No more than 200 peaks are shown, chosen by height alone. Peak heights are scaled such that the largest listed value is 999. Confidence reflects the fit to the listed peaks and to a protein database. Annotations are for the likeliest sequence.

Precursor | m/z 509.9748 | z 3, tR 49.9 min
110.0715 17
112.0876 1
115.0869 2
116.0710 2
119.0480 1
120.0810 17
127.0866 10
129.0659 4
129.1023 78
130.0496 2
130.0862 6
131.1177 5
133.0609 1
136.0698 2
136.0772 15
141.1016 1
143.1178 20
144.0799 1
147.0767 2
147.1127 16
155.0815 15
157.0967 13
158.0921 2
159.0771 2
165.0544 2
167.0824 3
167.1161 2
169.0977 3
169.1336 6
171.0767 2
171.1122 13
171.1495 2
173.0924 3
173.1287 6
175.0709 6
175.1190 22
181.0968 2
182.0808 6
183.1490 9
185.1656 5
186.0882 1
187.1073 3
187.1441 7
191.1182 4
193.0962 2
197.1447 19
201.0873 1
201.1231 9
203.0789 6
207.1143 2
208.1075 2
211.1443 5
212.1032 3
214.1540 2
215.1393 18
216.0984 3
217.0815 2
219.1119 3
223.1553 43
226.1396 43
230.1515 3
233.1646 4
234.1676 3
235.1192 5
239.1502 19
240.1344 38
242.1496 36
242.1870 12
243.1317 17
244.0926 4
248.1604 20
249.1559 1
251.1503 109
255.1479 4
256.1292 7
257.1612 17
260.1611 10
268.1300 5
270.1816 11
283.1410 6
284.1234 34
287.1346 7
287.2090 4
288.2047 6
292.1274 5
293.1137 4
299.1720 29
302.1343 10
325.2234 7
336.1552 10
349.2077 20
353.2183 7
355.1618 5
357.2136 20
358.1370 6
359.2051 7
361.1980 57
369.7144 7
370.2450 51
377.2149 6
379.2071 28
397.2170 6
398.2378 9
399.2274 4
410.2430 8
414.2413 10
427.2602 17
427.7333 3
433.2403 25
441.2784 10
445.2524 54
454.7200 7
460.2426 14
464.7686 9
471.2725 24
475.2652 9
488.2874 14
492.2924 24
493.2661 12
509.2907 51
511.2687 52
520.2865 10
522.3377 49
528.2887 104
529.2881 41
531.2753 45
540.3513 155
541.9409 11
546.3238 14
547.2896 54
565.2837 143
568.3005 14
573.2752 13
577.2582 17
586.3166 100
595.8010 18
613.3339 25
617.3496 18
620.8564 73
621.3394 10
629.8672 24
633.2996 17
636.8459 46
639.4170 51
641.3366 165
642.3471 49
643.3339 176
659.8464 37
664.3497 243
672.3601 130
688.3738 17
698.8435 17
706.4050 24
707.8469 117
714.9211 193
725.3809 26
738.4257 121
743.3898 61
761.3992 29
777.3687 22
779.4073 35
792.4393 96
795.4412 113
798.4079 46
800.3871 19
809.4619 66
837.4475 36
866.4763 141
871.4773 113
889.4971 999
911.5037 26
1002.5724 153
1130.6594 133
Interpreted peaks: 147.1127 y1 +K, 248.1604 y2 +T, 349.2077 y3 +T, 565.2837 y5 +SE, 283.1410 y5++, 664.3497 y6 +V, 792.4393 y7 +K, 889.4971 y8 +P, 445.2524 y8++, 1002.5724 y9 +I, 629.8672 y11++ +QK, 714.9211 y13++ +GL, 157.0967 b2 +VG, 270.1816 b3 +L, 398.2378 b4 +Q, 639.4170 b6 +KI, 130.0862 y1-NH3, 230.1515 y2-H2O, 116.0710 y2-NH3++, 460.2426 y4-H2O, 871.4773 y8-H2O, 620.8564 y11-H2O++, 706.4050 y13-NH3++, 129.1023 a2, 242.1870 a3, 370.2450 a4, 143.1178 internal-GL-CO, 169.0977 internal-VS-H2O, 171.1122 internal-GL, 183.1490 internal-IP-CO, 187.1073 internal-VS, 211.1443 internal-IP, 214.1540 internal-LQ-CO, 217.0815 internal-SE, 242.1496 internal-LQ, 257.1612 internal-QK, 299.1720 internal-GLQ, 325.2234 internal-PKV, 642.3471 internal-PKVSET
Sequence: VGLQKIPKVSETTK
How sure: 99%
Modified residues: none; Elemental formula: C68H122N18O21; Calculated monoisotopic mass: 1526.9032 Da; Intensity explained: 44%; Cleavages seen: 12 of 13; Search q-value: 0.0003; Protein: Chondroadherin (Chad, O55226); Residues: 40-53; Measured neutral mass: 1526.903 Da; Stretches of unproven order: S10-E11

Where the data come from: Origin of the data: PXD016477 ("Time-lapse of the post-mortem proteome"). The origin of the sample is Mus musculus. Dentaries cleaned, crushed, HCl-demineralised; pellet resuspended in ammonium bicarbonate/DTT/urea, trypsin digested; nano-LC C18 120 min gradient on Q Exactive, DDA top-10, label-free spectral counting. Conditions of this sample: strain: CBB6F1; material: mandible (dentary); genotype: wild type; treatment: post-mortem at 21 °C; time: 24 h post-mortem. Digestion of the proteins employed trypsin. What were the spectra measured on? Q Exactive.